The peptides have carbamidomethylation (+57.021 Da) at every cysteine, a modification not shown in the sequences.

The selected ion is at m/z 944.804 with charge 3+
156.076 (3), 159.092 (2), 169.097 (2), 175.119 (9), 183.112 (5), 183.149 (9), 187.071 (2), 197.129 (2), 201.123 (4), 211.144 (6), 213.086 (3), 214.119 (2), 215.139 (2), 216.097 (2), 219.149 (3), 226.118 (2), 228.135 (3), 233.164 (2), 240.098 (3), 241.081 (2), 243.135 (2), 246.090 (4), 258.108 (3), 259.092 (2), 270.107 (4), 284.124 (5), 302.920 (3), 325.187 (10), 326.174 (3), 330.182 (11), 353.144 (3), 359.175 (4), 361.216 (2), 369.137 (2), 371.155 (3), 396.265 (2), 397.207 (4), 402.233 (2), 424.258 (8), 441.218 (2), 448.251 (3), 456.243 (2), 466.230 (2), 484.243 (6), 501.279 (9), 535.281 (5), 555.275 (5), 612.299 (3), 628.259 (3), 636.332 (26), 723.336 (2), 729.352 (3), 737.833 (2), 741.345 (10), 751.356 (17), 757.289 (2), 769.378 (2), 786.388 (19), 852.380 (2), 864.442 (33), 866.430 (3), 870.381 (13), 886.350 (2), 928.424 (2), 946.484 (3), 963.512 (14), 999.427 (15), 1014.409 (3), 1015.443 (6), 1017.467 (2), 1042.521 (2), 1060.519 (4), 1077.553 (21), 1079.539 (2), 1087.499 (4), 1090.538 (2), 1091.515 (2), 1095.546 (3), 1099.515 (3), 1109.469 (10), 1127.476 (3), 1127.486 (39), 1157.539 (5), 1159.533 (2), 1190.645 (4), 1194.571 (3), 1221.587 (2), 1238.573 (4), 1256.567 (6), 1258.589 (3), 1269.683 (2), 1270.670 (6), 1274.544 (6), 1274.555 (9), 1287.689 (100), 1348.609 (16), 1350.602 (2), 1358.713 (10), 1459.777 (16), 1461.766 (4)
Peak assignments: y1 at 175.119, y3 at 361.216, y4 at 448.251, y5 at 535.281, y6 at 636.332, y7 at 751.356, y8 at 864.442, y9 at 963.512, y10 at 1077.553, y11 at 1190.645, y12 at 1287.689, y14 at 1459.777, b2 at 211.144, b3 at 326.174, b4 at 397.207, b5 at 484.243, b6 at 555.275, b7 at 612.299, b8 at 741.345, b9 at 870.381, b10 at 999.427, b11 at 1127.486, b12 at 1274.555, y9-NH3 at 946.484, y10-NH3 at 1060.519, y12-H2O at 1269.683, y12-NH3 at 1270.670, b5-H2O at 466.230, b8-H2O at 723.336, b9-H2O at 852.380, b11-H2O at 1109.469, a2 at 183.149, a5 at 456.243, AP internal at 169.097, VT-H2O internal at 183.112, DA internal at 187.071, VT internal at 201.123, PD internal at 213.086, NV internal at 214.119, SAG internal at 216.097, LN internal at 228.135, EQ-H2O internal at 240.098, EE-H2O internal at 241.081, EQ internal at 258.108, EE internal at 259.092, PDA internal at 284.124, PLN internal at 325.187, PDAS internal at 371.155, PLNV internal at 424.258
Likeliest peptide: LPDASAGEEEQFVTAPLNVLDTSSSVR (99%)
Mods: none
Theoretical neutral mass: 2831.3825 Da
Intensity explained: 71%
Stretches of unproven order: L1-P2, T14-A15, S25-V26

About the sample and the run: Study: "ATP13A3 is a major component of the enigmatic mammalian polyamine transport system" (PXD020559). The sample comes from Cricetulus griseus. The proteins had been digested by trypsin. MS instrument: Q Exactive HF. Charge deconvolution was applied to those fragments whose charge was readable.